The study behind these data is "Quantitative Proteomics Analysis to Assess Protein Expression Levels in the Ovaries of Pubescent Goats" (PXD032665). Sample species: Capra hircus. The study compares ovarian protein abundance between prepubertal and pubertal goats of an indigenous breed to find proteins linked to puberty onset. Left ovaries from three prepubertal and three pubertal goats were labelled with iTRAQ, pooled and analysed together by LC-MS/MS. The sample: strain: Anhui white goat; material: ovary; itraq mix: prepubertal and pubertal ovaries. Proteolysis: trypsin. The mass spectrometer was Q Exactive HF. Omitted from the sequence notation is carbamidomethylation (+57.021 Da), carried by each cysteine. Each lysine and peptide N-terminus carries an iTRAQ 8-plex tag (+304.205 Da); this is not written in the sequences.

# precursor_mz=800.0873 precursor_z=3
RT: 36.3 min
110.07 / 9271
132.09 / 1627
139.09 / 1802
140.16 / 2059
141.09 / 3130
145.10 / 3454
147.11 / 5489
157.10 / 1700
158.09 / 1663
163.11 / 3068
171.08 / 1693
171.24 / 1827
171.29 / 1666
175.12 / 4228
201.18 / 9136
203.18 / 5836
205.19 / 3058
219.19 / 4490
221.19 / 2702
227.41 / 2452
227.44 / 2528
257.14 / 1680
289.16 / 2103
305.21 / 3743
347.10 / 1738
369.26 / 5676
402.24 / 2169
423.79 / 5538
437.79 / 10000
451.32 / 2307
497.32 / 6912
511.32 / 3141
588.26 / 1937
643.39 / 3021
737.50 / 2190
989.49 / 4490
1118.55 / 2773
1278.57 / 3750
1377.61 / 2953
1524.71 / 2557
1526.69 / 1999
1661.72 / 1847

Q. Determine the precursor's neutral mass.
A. The neutral mass is 2397.240 Da, from (m/z − 1.00728) × 3.

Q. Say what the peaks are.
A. {"immonium H": 110.07, "y1-NH3": 158.09, "y1": 175.12, "y3": 289.16, "whole tag": 305.21, "int(CEG)": 347.10, "b1^2+": 369.26, "y4": 402.24, "b2^2+": 437.79, "b3^2+": 511.32, "y6": 643.39, "b1": 737.50, "y9": 989.49, "y10": 1118.55, "y11": 1278.57, "y12": 1377.61, "y13": 1524.71, "y14": 1661.72}

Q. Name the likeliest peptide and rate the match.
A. KHFVCEGCEQLLGGR
Match probability: 0.99

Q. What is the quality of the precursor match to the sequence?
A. The mass error is -4.4 ppm, as the calculated m/z is 800.0908.

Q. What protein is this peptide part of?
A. LIM and cysteine rich domains 1 (LMCD1, A0A452EDQ2), residues 331 to 345 (not unique: other genes encoding it, 2).

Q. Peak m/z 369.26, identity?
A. For m/z 369.26, the assignment is b1^2+: the first residue (K), charge 2+.